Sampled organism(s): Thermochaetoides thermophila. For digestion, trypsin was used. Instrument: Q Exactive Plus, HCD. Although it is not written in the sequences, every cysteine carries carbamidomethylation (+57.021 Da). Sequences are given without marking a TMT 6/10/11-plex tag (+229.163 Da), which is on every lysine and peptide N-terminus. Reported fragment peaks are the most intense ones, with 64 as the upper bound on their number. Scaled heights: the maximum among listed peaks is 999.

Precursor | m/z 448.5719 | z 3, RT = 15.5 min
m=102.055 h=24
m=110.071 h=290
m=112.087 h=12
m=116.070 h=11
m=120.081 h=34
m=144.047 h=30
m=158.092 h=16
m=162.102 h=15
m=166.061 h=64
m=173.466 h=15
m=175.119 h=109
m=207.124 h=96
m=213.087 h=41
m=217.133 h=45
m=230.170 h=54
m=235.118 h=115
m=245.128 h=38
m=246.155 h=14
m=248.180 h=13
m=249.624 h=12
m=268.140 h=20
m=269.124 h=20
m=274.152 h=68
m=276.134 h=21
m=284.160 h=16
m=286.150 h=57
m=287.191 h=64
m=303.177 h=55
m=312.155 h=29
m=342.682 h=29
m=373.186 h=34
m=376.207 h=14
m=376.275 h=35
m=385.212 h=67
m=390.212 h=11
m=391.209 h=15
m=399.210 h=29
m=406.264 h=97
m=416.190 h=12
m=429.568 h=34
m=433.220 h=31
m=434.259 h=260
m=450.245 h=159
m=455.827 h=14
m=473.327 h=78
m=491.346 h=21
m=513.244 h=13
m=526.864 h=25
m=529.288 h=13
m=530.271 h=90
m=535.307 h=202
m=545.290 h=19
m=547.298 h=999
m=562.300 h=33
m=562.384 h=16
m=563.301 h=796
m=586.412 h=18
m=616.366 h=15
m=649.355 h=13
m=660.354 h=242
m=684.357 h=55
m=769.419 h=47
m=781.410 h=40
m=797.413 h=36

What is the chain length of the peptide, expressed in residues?
Peptide length = 9 residues.

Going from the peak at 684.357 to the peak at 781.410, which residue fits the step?
Measured gap 97.053 versus residue mass 97.053: a match to proline (P).

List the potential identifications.
GFEPHPFQR
ID confidence: firm, 99%

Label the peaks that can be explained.
immonium E: 102.055
immonium H: 110.071
immonium R-NH3: 112.087
immonium F: 120.081
y1-NH3: 158.092
y1: 175.119
int(PH-CO): 207.124
int(PF-CO): 217.133
whole tag: 230.170
int(PH): 235.118
int(PF): 245.128
y4^2: 274.152
int(FQ): 276.134
y2-NH3: 286.150
b1: 287.191
y2: 303.177
y5^2: 342.682
int(PFQ): 373.186
y6^2: 391.209
b5^2: 399.210
a2: 406.264
y3-NH3: 433.220
b2: 434.259
y3: 450.245
y4-H2O: 529.288
y4-NH3: 530.271
a3: 535.307
b3-H2O: 545.290
y4: 547.298
b3: 563.301
b4: 660.354
y5: 684.357
a5: 769.419
y6: 781.410
b5: 797.413